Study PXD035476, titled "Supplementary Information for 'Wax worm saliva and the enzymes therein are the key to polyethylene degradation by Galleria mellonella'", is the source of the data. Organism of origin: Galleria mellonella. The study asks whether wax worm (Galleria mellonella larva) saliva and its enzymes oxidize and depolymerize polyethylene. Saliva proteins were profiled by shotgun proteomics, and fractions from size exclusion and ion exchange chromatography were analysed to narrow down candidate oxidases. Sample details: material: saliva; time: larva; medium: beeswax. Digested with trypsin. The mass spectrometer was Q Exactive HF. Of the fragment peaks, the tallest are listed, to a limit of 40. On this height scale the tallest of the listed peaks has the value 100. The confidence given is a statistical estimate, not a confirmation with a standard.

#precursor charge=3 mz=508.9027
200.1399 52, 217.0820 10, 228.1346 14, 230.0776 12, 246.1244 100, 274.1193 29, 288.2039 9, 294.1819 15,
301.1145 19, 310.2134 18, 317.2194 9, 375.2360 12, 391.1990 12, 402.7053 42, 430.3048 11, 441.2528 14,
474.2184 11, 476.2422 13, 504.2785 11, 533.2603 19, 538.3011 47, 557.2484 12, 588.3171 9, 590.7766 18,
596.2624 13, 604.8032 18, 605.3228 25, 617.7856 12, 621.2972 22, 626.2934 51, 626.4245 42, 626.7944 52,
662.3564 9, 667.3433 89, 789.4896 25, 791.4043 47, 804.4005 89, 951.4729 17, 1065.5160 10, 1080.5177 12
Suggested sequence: SWADNFHEYSLR
Certainty: confident
Modified residues: none; Formula: C69H93N19O21; Calculated mass: 1523.6793 Da; Error: +4.5 ppm; Intensity explained: 61%; Cleavages seen: 9 of 11; Protein: Beta-1,3-glucan-binding protein-like isoform X1 (LOC113521212, A0A6J1X785); Residues the ladder does not order: S1-W2, L11-R12
Ions assigned: 230.0776: int. DN | 246.1244: a2 | 274.1193: b2 | 288.2039: y2 | 301.1145: int. ADN | 375.2360: y3 | 402.7053: y6^2 | 476.2422: y7^2 | 533.2603: y8^2 | 538.3011: y4 | 590.7766: y9^2 | 617.7856: y10-NH3^2 | 626.2934: y10^2 | 626.7944: y10^2 iso1 | 667.3433: y5 | 804.4005: y6 | 951.4729: y7 | 1065.5160: y8
Probably co-isolated: NLYPVLLGK (2+, m/z 508.81): 228.1346: b2 | 317.2194: y3 | 391.1990: b3 | 430.3048: y4 | 626.4245: y6 | 789.4896: y7